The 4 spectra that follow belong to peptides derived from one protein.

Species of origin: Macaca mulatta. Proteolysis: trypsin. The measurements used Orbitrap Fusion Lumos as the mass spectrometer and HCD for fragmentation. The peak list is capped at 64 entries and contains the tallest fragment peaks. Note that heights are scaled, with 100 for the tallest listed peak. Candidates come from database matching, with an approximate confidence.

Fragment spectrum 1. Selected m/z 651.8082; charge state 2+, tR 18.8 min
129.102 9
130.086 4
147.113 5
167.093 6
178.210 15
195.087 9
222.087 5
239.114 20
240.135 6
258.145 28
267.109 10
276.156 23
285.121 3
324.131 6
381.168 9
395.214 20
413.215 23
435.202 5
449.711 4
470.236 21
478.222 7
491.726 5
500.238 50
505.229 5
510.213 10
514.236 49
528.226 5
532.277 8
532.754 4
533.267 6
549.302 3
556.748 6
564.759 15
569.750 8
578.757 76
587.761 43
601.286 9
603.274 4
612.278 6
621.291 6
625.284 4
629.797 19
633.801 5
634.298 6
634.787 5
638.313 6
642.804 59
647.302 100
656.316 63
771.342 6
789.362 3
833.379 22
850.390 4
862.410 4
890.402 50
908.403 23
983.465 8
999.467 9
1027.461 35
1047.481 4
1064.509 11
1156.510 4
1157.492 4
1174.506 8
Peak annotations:
129.10 → y1-H2O
130.09 → y1-NH3
147.11 → y1
167.09 → int GH-CO
195.09 → int GH
239.11 → b2
258.15 → y2-H2O
267.11 → int HE
276.16 → y2
324.13 → int GHE
381.17 → int WGH
395.21 → b3
413.22 → y3
470.24 → y4
505.23 → b8-H2O²⁺
510.21 → int WGHE
514.24 → b8²⁺
532.28 → b4
532.75 → y8²⁺
569.75 → b9-H2O²⁺
578.76 → b9²⁺
601.29 → y9²⁺
642.80 → precursor-H2O²⁺
647.30 → b5
656.32 → y5
771.34 → y6
833.38 → b6
862.41 → a7
890.40 → b7
908.40 → y7
999.47 → a8
1027.46 → b8
1047.48 → y8-NH3
1064.51 → y8
1156.51 → b9
Sequence: THRHDWGHEK, 99%

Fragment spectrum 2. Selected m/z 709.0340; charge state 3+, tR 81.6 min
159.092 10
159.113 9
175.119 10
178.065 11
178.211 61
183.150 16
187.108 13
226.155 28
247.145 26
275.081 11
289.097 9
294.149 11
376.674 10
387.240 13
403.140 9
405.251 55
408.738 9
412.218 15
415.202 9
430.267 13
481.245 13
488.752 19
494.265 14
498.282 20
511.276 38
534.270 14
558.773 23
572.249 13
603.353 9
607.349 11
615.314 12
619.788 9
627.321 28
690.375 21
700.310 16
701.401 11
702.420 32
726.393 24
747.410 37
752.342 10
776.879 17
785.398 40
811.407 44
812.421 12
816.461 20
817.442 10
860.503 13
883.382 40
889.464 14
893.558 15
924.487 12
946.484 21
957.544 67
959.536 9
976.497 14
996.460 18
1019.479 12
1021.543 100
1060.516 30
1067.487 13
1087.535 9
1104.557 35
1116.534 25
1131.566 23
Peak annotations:
294.15 → y2
387.24 → b3-H2O
403.14 → int NC[Carbamidomethyl]Q
405.25 → b3
408.74 → b7²⁺
412.22 → int PTVN
415.20 → int PLGM[Oxidation]
430.27 → y4-CH4SO
488.75 → b8²⁺
494.27 → y4
511.28 → y9²⁺
572.25 → int PTVNC[Carbamidomethyl]
603.35 → b5
607.35 → y5
615.31 → int PLGM[Oxidation]IS
700.31 → int PTVNC[Carbamidomethyl]Q
702.42 → b6
747.41 → y7-CH4SO
811.41 → y7
816.46 → b7
924.49 → y8
957.54 → y9-CH4SO
976.50 → b8
1021.54 → y9
1087.54 → b9-NH3
1104.56 → b9
Sequence: KIYPTVNC[Carbamidomethyl]QPLGM[Oxidation]ISLM[Oxidation]K, 99%

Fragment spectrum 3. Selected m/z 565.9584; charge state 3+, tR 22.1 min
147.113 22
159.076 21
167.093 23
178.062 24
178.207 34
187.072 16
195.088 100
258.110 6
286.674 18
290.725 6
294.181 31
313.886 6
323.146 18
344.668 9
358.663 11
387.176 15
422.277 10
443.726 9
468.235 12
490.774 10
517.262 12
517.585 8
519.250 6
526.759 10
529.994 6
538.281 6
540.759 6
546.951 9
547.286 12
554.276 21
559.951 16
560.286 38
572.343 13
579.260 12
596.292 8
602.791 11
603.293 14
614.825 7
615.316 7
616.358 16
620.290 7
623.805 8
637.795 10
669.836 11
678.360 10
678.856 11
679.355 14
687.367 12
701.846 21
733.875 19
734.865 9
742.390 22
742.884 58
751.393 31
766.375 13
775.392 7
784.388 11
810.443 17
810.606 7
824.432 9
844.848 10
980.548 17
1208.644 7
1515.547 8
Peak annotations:
147.11 → y1
167.09 → a2
195.09 → b2
294.18 → y2
323.15 → b3
358.66 → b6²⁺
387.18 → b7²⁺
422.28 → y3
443.73 → b8²⁺
490.77 → y9²⁺
540.76 → b10²⁺
546.95 → y14³⁺
547.29 → y14³⁺ iso1
559.95 → precursor-H2O³⁺
560.29 → precursor-NH3³⁺
579.26 → b5
614.83 → y11-NH3²⁺
616.36 → y5
637.80 → b12²⁺
678.86 → y12-NH3²⁺
679.36 → y12-NH3²⁺ iso1
687.37 → y12²⁺
701.85 → b13²⁺
742.88 → y13-NH3²⁺
751.39 → y13²⁺
766.38 → b14-H2O²⁺
775.39 → b14²⁺
810.44 → y7
980.55 → y9
Sequence: GHQQQHGLGHGHKFK, 99%

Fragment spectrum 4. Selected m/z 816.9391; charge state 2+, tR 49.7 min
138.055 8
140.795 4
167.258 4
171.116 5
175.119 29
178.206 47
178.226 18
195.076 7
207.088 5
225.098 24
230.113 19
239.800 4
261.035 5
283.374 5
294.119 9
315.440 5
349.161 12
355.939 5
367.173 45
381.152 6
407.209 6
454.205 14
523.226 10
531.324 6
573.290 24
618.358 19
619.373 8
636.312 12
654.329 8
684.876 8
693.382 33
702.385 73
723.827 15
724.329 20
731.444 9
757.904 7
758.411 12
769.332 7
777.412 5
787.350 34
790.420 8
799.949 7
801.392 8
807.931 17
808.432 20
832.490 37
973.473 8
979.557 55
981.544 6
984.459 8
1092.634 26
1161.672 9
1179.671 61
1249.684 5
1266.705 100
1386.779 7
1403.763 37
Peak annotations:
175.12 → y1
207.09 → int HS-H2O
225.10 → int HS
230.11 → b2
349.16 → b3-H2O
367.17 → b3
454.21 → b4
523.23 → b5-H2O
531.32 → y4
618.36 → y5
636.31 → b6-H2O
654.33 → b6
693.38 → y12-H2O²⁺
702.39 → y12²⁺
731.44 → y6
757.90 → y13-NH3²⁺
758.41 → y13-NH3²⁺ iso1
801.39 → b7
807.93 → precursor-H2O²⁺
808.43 → precursor-NH3²⁺
832.49 → y7
979.56 → y8
1092.63 → y9
1161.67 → y10-H2O
1179.67 → y10
1249.68 → y11-NH3
1266.71 → y11
1403.76 → y12
Sequence: TQHSSLFTLSEVKR, 99%

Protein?
Cystatin kininogen-type domain-containing protein (KNG1, G7MK69).

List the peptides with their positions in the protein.
TQHSSLFTLSEVKR (171-184), KIYPTVNCQPLGMISLMK (363-380), THRHDWGHEK (426-435), GHQQQHGLGHGHKFK (464-478).

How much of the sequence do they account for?
They account for 57 of the protein's 644 residues (9%).